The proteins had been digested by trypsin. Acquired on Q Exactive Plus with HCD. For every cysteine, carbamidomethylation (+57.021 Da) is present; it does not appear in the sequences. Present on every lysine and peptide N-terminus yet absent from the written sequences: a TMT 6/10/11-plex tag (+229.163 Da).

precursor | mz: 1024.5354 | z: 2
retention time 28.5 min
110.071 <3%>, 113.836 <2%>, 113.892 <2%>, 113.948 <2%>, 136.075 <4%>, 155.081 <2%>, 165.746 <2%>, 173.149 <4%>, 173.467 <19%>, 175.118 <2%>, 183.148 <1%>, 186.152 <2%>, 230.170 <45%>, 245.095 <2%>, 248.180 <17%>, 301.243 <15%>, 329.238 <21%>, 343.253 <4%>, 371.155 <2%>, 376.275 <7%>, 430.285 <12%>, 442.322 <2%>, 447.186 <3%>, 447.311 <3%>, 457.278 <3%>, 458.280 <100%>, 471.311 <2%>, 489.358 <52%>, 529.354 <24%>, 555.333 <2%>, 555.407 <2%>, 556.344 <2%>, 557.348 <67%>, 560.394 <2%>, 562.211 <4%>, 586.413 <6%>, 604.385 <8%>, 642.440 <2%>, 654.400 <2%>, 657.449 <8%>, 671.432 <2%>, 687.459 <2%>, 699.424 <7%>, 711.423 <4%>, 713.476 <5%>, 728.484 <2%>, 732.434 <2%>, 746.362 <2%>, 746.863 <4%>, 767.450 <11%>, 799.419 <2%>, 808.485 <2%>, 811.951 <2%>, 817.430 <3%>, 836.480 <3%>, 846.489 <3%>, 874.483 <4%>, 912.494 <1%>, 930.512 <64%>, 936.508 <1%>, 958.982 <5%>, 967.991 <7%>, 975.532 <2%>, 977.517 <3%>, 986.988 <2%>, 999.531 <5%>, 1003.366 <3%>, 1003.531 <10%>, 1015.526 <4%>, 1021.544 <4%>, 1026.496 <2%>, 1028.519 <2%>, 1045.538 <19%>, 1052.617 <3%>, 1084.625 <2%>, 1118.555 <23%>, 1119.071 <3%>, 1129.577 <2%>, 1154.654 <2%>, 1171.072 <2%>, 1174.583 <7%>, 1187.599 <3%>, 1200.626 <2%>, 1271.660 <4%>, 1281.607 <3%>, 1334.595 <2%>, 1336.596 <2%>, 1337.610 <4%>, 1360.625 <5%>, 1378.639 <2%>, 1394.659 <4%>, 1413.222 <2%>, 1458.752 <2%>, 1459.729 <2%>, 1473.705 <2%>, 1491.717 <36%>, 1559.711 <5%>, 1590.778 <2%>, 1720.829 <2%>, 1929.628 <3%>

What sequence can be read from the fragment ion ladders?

The 2+ precursor at m/z 1024.5354 corresponds to a neutral mass of 2047.056 Da.

With water plus a proton (19.018) as the starting point, the y ladder from the C-terminus reads:
y2 489.358: +470.340 = a gap that may be K(+229.16) + L/I (this step gives no order)
y3 604.385: +115.027 = D
y4 767.450: +163.065 = Y
y5 930.512: +163.062 = Y
y6 1045.538: +115.026 = maybe D
y7 1174.583: +129.045 = E
y9 1394.659: +220.076 = a gap that may be G + Y (this step gives no order)
y10 1491.717: +97.058 = P
y11 1590.778: +99.061 = V
MH+ minus the last y ion: 457.29 = a gap that may be D + L/I, or E + V, after taking off the terminal +229.16 (this step gives no order)

Reading the b ions from the N-terminus, with a proton (1.007) as the start:
b1 329.238: +328.231 = V with the terminal +229.16
b2 458.280: +129.042 = E
b3 557.348: +99.068 = V
b4 654.400: +97.052 = P
b5 711.423: +57.023 = G
b6 874.483: +163.060 = Y
b7 1003.531: +129.048 = E
b8 1118.555: +115.024 = maybe D
b9 1281.607: +163.052 = Y
b11 1559.711: +278.104 = a gap that may be D + Y, or F + M (this step gives no order)
From the final b ion to the whole peptide (MH+ minus water): 470.34 = a gap that may be K(+229.16) + L/I (this step gives no order)

Sequence with mass gaps: VEVPGYE(115.024 Da)YYD(470.340 Da).

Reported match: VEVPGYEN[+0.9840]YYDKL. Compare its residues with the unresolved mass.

- N[+0.9840]: calculated 115.027, observed 115.024
- K[+229.1629]L: calculated 470.342, observed 470.340
The whole peptide comes to 2047.056 Da, against 2047.056 measured.

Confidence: 99%
Fragment annotation:
  458.280 b2
  557.348 b3
  930.512 y5
  489.358 y2
  230.170 intact tag
  1491.717 y10
  529.354 a3
  1118.555 b8
  329.238 b1
  1045.538 y6
  301.243 a1
  430.285 a2
  767.450 y4
  1003.531 b7
  604.385 y3
  1174.583 y7
  1559.711 b11
  958.982 b12^2
  136.075 immonium Y
  562.211 internal PGYEN[+0.9840]
  1394.659 y9
  874.483 b6
  1015.526 precursor-H2O^2
  711.423 b5
  846.489 a6
  447.186 internal PGYE
  1281.607 b9
  1473.705 y10-H2O
  654.400 b4
  1590.778 y11
  799.419 internal YYDK
  975.532 a7
  155.081 internal PG
  746.362 y10^2
  1028.519 y6-NH3
  912.494 y5-H2O